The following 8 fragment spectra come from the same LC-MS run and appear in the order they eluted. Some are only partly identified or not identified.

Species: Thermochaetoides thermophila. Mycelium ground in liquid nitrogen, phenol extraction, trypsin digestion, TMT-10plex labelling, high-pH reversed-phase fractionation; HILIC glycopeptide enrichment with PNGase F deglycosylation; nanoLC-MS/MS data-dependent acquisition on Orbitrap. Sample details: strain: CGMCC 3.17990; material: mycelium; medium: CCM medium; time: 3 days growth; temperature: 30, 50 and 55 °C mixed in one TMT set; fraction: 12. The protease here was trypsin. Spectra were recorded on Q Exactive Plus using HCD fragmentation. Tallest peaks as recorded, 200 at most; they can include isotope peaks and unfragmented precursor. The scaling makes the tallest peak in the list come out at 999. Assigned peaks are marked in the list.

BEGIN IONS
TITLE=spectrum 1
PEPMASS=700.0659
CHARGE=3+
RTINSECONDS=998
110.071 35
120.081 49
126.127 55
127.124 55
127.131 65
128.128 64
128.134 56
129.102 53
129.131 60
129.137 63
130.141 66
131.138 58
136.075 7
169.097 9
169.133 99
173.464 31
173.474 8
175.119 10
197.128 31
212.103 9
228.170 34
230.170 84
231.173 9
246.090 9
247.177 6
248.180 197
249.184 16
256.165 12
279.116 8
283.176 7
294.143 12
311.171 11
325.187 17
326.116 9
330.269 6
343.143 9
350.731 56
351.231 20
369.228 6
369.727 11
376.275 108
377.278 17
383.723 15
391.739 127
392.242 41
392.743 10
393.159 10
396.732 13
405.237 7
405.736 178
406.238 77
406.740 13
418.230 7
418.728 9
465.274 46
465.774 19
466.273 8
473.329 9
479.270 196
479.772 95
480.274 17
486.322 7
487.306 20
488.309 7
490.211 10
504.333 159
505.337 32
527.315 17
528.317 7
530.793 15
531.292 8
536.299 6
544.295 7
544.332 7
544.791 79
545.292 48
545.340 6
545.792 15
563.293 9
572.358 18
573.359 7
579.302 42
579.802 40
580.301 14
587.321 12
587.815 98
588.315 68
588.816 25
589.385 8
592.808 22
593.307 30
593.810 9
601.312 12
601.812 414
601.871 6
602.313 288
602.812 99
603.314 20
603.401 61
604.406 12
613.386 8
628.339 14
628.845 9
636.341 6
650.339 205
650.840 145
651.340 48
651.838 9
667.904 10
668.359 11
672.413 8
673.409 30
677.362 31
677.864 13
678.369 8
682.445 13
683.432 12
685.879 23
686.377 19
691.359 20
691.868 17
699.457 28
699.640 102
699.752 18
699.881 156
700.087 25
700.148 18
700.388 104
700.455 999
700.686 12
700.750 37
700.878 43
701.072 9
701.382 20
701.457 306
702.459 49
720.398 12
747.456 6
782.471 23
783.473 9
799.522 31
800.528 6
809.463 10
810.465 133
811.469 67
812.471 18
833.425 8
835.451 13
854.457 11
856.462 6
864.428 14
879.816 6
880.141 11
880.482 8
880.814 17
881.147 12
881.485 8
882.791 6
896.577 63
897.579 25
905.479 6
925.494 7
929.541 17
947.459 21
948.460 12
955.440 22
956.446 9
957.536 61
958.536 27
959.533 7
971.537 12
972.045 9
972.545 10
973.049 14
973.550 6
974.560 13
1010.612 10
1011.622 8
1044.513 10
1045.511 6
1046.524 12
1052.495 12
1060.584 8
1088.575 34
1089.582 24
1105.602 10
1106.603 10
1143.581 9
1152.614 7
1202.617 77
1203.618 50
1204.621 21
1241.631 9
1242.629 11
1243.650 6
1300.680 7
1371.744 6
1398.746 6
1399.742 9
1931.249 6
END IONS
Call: none found
Observed mass: 2097.176 Da

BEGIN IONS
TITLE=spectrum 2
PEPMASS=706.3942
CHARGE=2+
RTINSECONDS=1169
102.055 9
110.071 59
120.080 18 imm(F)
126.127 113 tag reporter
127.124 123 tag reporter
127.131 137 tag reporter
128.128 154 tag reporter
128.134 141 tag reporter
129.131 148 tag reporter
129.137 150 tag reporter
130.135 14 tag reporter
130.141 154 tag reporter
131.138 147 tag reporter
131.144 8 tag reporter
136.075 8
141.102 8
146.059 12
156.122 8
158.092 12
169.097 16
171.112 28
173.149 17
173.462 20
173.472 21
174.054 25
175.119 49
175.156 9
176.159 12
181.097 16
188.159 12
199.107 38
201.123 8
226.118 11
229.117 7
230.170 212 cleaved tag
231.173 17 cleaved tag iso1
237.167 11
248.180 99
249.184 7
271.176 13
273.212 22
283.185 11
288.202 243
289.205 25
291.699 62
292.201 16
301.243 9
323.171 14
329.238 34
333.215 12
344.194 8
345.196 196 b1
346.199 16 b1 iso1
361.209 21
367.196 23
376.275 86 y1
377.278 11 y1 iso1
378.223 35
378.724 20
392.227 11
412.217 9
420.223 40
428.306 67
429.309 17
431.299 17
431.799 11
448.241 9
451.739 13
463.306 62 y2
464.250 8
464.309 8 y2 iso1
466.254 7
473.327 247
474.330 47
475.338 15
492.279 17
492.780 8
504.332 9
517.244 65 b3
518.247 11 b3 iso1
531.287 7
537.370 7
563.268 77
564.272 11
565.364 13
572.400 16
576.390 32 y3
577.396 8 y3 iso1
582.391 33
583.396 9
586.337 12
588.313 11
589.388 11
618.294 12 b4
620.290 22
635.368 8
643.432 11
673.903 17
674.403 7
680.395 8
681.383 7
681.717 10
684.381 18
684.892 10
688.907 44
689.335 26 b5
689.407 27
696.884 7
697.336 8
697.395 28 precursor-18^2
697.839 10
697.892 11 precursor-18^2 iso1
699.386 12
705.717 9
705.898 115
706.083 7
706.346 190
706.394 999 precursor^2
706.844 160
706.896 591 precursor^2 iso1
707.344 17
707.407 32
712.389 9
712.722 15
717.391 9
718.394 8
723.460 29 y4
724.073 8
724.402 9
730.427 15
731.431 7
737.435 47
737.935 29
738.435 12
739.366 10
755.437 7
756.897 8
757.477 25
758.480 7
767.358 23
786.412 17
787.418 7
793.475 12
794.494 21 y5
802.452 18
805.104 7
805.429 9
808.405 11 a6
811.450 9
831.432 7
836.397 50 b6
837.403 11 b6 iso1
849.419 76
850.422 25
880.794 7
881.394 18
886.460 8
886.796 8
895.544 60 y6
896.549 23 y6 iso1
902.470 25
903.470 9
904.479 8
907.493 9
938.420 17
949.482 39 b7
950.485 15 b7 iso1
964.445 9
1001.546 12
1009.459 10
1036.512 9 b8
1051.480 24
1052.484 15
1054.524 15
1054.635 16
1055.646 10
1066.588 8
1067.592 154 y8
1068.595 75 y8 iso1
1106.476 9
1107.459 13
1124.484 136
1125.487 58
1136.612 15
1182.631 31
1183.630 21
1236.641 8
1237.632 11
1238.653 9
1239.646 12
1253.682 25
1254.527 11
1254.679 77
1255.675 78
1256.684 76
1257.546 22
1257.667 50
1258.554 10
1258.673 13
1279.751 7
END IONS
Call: (tmt)-N(deam)GDTAFISK(tmt) (0.99)
Elemental formula: C57[13C]8H104N12[15N]2O20
Explained intensity: 51%
Protein match: Putative oxysterol-binding protein (CTHT_0014900, G0S1U9)
Protein positions: 121-129
Organism: Chaetomium thermophilum
Observed mass: 1410.774 Da
Residues whose order the peaks leave open: G2-D3

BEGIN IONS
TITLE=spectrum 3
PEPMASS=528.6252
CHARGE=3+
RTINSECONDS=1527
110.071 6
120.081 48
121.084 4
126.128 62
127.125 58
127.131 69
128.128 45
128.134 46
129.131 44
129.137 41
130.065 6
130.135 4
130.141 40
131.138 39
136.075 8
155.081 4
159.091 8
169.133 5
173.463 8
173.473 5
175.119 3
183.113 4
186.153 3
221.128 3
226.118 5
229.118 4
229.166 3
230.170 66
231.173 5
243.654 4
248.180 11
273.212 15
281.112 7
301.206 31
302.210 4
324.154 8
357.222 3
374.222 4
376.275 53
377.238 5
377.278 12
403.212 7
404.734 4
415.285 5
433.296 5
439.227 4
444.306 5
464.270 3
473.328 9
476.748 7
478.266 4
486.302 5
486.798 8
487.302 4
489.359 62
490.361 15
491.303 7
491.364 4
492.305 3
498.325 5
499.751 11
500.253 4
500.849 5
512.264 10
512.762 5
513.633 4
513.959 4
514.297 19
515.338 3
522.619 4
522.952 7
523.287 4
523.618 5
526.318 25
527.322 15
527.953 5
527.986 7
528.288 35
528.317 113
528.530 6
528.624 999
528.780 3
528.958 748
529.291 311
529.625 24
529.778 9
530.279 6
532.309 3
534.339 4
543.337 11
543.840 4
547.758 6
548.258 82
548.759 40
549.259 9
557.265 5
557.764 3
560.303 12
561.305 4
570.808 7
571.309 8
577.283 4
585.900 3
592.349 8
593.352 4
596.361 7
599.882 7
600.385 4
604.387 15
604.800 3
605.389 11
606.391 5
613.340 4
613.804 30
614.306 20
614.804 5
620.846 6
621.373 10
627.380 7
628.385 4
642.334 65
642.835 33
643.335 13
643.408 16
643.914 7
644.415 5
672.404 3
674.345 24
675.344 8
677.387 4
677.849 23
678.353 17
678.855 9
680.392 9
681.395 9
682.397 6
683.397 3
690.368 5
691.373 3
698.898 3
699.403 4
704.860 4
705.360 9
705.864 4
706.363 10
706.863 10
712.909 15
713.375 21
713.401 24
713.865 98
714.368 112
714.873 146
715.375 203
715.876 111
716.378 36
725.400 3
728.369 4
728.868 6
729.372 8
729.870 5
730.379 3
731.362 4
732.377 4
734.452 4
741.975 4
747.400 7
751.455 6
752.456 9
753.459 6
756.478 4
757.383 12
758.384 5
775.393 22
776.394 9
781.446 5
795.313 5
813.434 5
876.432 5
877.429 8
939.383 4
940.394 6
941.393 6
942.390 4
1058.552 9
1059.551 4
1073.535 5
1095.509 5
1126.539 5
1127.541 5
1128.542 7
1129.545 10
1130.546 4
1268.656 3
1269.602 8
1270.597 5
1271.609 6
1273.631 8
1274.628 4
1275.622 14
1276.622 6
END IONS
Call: unidentified
Observed mass: 1582.854 Da

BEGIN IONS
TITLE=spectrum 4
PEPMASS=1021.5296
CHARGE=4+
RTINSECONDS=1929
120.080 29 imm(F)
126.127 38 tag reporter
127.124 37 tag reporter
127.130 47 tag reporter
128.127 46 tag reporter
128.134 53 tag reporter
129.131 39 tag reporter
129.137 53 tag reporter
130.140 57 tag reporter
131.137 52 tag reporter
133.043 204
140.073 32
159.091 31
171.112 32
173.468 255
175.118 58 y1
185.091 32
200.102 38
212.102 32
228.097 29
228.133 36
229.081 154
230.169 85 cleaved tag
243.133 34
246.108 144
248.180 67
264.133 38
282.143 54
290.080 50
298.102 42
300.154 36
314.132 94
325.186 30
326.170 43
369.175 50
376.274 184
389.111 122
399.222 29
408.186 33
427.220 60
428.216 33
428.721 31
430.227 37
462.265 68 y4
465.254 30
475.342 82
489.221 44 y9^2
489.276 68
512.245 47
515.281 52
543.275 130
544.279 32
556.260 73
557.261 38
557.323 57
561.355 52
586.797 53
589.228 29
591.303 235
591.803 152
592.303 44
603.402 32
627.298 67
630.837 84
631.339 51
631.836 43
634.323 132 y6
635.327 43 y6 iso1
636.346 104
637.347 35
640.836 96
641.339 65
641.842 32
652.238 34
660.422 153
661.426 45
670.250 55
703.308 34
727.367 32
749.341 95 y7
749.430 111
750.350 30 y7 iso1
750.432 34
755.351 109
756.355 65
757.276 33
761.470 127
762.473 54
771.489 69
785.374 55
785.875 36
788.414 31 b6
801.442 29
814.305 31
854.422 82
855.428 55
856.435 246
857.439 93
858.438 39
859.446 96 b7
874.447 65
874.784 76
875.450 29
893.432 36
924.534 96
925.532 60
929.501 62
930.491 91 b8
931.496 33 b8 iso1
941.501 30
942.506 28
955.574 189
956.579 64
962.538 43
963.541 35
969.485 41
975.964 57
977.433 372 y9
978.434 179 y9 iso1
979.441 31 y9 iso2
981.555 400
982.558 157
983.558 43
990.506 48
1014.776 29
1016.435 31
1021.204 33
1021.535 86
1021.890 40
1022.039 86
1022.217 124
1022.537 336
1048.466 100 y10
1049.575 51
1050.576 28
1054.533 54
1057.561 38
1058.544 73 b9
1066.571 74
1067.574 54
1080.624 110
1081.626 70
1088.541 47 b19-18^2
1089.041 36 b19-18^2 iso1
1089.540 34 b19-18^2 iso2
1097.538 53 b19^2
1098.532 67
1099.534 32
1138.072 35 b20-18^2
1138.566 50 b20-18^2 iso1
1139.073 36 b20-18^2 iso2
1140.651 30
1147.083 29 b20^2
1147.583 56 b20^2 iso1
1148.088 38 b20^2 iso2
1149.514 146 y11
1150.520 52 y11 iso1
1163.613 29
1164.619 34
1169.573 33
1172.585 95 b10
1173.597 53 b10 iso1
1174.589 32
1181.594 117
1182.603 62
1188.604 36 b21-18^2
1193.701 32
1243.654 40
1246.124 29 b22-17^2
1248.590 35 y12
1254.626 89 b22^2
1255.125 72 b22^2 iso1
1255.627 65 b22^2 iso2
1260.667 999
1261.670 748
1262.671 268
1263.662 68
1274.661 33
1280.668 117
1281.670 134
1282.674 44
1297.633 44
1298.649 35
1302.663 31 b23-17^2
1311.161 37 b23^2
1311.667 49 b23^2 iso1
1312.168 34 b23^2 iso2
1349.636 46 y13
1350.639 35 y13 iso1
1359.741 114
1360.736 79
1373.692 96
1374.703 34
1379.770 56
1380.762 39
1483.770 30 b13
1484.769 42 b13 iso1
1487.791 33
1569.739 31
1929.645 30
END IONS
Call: (tmt)-FAGEPGAAQNPLTPHFNQSVTNLLTVTAPMN(deam)GDSTVR (0.80)
Observed mass: 4082.089 Da

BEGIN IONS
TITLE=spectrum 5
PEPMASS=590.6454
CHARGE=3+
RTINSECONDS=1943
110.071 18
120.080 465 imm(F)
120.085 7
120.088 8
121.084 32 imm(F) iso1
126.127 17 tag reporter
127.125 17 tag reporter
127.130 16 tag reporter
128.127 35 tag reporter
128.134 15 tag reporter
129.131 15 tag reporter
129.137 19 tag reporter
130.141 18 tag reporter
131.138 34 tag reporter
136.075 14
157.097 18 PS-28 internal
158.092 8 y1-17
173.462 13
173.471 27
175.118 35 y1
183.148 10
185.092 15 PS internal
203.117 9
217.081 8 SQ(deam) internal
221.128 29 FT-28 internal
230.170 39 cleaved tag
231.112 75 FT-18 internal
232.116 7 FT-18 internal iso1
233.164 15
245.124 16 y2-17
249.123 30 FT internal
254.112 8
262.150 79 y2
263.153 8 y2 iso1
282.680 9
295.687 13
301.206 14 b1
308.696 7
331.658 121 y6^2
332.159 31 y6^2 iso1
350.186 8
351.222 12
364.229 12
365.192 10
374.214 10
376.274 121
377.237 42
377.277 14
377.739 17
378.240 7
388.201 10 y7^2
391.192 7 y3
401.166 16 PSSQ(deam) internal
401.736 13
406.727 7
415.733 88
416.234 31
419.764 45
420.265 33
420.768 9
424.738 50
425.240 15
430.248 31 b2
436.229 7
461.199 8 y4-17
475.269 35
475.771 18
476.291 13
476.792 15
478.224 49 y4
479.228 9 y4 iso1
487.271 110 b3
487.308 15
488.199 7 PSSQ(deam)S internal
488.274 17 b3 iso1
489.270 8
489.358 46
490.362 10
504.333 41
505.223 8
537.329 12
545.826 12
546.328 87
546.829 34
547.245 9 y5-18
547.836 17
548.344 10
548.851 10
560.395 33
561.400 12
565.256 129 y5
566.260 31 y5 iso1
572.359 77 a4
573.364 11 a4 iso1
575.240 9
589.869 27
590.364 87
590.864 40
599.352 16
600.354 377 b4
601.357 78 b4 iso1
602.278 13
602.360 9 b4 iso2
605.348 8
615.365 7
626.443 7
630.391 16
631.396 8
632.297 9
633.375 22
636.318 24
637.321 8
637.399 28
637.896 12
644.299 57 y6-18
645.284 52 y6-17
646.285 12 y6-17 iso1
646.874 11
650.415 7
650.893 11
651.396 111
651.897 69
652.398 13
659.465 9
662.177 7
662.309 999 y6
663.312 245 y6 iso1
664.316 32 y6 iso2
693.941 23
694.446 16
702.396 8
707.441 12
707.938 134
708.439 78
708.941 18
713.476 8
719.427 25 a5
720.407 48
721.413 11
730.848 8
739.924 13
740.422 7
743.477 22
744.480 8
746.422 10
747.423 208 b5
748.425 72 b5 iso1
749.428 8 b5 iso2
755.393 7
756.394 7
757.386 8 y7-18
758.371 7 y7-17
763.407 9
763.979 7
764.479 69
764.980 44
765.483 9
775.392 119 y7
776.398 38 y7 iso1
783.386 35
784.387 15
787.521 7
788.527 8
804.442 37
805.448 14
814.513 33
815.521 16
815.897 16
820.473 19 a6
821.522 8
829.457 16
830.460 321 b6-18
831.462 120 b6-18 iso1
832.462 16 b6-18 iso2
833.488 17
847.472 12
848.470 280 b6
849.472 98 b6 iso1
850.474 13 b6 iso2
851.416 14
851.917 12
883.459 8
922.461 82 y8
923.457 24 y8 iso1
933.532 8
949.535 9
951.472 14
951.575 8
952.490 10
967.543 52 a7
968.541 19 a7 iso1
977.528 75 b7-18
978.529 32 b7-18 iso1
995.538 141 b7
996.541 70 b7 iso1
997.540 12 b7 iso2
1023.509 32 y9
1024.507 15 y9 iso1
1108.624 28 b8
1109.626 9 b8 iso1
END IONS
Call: (tmt)-AEGIFTFLPSSQ(deam)SR (0.98)
Elemental formula: C77[13C]4H125N18[15N]O25
Explained intensity: 68%
Protein match: Mitochondrial outer membrane protein porin (CTHT_0063120, G0SEB1)
Protein positions: 96-109
Organism: Chaetomium thermophilum
Observed mass: 1768.914 Da
Residues whose order the peaks leave open: none

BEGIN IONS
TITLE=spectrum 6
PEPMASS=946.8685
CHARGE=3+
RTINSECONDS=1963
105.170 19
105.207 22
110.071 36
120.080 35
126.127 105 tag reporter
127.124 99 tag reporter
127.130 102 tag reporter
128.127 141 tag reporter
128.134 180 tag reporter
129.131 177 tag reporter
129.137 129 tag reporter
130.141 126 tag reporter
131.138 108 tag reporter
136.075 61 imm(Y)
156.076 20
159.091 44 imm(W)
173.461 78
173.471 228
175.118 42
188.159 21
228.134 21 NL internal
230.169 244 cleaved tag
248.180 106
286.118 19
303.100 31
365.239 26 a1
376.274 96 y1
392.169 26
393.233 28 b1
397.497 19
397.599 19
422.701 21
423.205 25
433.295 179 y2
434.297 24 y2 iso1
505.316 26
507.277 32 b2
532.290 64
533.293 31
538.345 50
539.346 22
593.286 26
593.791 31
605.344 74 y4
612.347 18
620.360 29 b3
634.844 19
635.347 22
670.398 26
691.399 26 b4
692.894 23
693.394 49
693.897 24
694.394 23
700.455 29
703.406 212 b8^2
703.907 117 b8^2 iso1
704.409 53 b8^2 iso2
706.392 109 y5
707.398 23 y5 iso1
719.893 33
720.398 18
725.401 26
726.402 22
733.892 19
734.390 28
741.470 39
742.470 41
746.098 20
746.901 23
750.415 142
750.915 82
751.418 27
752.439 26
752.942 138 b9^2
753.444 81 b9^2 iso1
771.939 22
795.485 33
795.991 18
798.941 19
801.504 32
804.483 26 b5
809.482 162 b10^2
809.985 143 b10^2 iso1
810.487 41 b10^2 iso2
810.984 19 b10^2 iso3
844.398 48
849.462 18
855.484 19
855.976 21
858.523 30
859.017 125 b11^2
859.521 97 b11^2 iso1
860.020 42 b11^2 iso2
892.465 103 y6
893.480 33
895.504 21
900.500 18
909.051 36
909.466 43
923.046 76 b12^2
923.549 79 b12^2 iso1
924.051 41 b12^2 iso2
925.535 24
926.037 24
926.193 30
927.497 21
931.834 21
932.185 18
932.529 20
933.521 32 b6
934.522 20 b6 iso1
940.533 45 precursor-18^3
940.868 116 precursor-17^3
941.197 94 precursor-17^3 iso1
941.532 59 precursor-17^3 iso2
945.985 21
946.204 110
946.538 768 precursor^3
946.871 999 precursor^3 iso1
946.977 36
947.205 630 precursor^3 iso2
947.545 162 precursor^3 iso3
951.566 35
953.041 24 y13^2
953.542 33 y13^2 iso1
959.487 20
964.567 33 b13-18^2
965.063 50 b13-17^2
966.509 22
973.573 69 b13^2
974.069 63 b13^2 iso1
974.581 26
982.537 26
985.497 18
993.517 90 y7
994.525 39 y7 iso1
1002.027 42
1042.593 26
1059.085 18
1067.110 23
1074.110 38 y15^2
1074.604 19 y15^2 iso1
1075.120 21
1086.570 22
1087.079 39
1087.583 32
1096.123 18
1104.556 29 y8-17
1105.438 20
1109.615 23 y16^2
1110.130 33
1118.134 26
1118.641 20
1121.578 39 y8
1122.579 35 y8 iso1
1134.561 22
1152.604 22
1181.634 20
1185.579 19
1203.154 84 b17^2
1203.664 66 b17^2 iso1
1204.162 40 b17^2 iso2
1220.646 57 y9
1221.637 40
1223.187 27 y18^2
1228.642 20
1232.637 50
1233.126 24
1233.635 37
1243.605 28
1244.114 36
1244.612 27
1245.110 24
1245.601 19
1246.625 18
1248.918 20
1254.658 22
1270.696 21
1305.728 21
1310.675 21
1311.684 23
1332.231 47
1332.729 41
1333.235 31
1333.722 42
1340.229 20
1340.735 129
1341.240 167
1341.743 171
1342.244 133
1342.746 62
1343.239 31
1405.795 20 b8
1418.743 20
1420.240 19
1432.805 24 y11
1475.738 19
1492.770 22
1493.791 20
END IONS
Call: (tmt)-YNLALEK(tmt)DVIVQTWTGDGK(tmt) isolated at M+1 (0.99)
Elemental formula: C121[13C]12H212N27[15N]3O37
Explained intensity: 63%
Protein match: Beta-hexosaminidase (CTHT_0057690, G0SCL8)
Protein positions: 403-421
Organism: Chaetomium thermophilum
Observed mass: 2837.584 Da (M+1 peak)
Residues whose order the peaks leave open: K7-D8, G16-D17

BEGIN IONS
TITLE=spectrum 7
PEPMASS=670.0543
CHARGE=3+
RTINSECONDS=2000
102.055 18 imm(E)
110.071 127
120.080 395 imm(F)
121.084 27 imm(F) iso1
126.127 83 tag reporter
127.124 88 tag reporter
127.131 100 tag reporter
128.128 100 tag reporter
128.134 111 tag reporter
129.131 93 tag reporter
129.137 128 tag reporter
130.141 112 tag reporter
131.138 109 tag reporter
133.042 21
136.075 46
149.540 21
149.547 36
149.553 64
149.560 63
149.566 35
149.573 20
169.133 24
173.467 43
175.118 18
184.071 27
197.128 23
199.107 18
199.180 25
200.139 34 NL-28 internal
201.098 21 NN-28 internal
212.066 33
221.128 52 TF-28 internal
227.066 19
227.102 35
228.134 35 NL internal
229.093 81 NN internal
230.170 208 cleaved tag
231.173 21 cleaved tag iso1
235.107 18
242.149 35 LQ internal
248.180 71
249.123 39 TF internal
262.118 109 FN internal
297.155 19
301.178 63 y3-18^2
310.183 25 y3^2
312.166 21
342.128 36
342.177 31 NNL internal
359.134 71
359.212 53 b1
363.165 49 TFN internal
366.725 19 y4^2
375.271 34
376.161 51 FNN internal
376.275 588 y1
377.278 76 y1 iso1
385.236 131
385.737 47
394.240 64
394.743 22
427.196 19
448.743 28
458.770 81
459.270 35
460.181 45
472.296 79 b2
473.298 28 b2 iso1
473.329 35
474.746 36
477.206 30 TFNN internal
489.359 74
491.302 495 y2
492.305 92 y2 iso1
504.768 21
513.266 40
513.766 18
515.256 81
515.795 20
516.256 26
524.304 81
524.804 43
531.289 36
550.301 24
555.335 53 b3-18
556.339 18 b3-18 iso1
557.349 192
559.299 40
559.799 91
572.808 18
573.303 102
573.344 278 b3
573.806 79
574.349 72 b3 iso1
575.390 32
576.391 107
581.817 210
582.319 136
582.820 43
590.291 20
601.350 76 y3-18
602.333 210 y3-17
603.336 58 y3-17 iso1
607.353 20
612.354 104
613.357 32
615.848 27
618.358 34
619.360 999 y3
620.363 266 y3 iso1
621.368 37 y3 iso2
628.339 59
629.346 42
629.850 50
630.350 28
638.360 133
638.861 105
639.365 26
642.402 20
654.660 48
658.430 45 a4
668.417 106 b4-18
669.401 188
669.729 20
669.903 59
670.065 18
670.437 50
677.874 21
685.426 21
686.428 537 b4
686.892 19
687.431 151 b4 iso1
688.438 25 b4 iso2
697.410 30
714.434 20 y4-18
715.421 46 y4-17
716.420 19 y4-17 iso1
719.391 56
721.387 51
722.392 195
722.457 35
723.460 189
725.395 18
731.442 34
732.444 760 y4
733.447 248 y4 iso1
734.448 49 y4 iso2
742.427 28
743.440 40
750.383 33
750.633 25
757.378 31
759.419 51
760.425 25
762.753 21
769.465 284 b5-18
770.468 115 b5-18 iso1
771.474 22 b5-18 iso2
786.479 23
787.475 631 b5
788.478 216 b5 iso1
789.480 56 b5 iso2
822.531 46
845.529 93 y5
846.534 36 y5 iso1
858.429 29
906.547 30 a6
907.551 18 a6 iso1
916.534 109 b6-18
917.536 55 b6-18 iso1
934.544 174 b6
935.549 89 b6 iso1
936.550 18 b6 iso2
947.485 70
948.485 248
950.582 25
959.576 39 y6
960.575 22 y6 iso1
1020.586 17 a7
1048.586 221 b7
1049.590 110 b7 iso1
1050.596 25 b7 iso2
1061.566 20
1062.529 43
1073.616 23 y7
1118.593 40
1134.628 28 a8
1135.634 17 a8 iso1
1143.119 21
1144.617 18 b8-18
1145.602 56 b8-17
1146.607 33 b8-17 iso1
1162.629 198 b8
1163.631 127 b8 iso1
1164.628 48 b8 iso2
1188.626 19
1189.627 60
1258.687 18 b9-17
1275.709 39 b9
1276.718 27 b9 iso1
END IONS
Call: (tmt)-ELTITFNNLLQDK(tmt) isolated at M+1 (0.99)
Elemental formula: C85[13C]8H153N19[15N]2O27
Explained intensity: 65%
Protein match: BRO domain-containing protein 1 (CTHT_0034070, G0S639)
Protein positions: 658-670
Organism: Chaetomium thermophilum
Observed mass: 2007.141 Da (M+1 peak)
Residues whose order the peaks leave open: none

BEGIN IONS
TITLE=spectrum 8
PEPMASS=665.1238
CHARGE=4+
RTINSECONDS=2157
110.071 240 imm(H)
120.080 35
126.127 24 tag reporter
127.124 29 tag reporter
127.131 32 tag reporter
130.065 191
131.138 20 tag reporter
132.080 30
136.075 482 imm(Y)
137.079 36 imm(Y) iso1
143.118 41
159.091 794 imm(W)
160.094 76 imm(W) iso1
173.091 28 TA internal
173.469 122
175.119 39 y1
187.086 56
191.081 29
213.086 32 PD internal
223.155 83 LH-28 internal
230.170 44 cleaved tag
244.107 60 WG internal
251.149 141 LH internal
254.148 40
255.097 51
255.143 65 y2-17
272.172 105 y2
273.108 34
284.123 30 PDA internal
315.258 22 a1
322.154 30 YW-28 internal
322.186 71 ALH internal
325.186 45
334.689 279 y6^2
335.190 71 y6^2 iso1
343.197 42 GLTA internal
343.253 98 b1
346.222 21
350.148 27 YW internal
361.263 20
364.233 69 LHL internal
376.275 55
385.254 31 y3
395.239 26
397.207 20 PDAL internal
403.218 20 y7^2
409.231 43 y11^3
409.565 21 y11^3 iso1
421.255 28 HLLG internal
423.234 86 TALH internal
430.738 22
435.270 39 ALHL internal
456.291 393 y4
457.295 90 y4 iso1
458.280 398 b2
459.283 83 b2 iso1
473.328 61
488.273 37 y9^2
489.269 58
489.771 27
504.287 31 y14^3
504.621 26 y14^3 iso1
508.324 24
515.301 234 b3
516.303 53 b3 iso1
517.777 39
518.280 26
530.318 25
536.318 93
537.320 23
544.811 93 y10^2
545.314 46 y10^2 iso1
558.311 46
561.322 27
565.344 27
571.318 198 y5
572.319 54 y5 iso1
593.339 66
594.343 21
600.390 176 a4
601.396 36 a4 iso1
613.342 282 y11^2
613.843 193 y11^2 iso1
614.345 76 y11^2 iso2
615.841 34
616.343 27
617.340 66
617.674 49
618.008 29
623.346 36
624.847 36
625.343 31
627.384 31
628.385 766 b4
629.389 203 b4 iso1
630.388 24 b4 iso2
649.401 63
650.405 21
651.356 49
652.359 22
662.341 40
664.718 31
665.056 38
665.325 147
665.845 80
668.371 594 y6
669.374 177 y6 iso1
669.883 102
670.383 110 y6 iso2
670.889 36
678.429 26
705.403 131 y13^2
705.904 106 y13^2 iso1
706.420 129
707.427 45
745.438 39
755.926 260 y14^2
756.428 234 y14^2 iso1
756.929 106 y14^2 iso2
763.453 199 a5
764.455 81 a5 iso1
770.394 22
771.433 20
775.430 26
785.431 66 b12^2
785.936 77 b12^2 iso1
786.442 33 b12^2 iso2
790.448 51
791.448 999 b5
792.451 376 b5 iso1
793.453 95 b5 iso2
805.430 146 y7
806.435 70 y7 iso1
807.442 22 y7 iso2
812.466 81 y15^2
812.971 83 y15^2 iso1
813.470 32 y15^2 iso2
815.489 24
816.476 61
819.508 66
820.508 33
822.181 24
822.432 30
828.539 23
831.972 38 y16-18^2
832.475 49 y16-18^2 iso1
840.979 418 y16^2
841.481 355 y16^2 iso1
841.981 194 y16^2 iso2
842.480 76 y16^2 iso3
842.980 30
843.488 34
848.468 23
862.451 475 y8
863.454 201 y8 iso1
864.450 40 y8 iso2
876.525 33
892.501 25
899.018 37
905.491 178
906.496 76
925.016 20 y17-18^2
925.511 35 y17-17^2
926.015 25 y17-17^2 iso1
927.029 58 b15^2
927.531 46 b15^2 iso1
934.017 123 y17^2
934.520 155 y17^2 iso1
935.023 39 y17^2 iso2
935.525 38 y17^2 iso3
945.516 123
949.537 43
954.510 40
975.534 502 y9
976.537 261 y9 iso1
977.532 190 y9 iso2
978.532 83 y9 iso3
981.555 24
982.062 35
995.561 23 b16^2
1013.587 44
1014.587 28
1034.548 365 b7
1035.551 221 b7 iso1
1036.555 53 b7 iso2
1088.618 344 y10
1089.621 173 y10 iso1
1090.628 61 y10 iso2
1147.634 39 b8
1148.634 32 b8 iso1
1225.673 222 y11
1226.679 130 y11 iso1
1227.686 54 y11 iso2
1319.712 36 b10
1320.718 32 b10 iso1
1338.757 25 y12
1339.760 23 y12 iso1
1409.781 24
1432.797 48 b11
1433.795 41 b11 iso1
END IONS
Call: (tmt)-LN(deam)GLYWGLTALHLLGHPDALPR (0.99)
Elemental formula: C122[13C]4H194N31[15N]O31
Explained intensity: 81%
Protein match: Geranylgeranyl transferase type-2 subunit beta (CTHT_0057280, G0SCH8)
Protein positions: 43-64
Organism: Chaetomium thermophilum
Observed mass: 2656.466 Da
Residues whose order the peaks leave open: none